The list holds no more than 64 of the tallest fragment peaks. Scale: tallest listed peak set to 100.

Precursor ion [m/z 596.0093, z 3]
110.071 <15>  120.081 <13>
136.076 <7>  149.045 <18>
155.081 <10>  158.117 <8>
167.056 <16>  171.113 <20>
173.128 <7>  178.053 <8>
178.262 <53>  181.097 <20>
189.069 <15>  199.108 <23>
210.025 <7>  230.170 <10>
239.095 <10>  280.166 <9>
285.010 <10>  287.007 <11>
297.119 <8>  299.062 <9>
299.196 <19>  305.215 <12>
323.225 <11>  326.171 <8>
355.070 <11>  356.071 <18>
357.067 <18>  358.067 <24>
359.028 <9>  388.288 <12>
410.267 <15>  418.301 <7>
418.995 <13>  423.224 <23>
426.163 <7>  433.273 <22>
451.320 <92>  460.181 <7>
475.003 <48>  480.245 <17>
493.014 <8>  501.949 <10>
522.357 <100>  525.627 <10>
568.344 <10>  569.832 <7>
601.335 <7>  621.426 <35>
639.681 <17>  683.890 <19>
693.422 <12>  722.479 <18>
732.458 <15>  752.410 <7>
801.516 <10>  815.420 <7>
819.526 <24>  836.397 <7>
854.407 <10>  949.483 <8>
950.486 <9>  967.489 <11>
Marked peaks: 189.069 is b2 | 305.215 is cleaved tag | 326.171 is int PLD | 410.267 is y5++ | 423.224 is int PPLD | 451.320 is y1 | 522.357 is y2 | 621.426 is y3 | 722.479 is y4 | 801.516 is y5-H2O | 819.526 is y5 | 836.397 is b9-H2O | 854.407 is b9 | 949.483 is b10-H2O | 950.486 is b10-H2O M+1 | 967.489 is b10
Leading candidate: MGVGPPLDSIPTVAK[TMTpro] (confidence 99%)
Chemical formula: C74[13C]7H137N17[15N]2O23S
Monoisotopic mass: 1785.0031 Da
Share of listed intensity explained: 38%
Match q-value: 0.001
From protein: Titin (Ttn, A2ASS6)
Protein's organism: Mus musculus
Neutral mass: 1785.006 Da

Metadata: The sample was sourced from Mus musculus. Conditions of this sample: material: heart. Digestion protease: trypsin. Tandem mass spectra were obtained on Orbitrap Fusion Lumos by means of HCD fragmentation.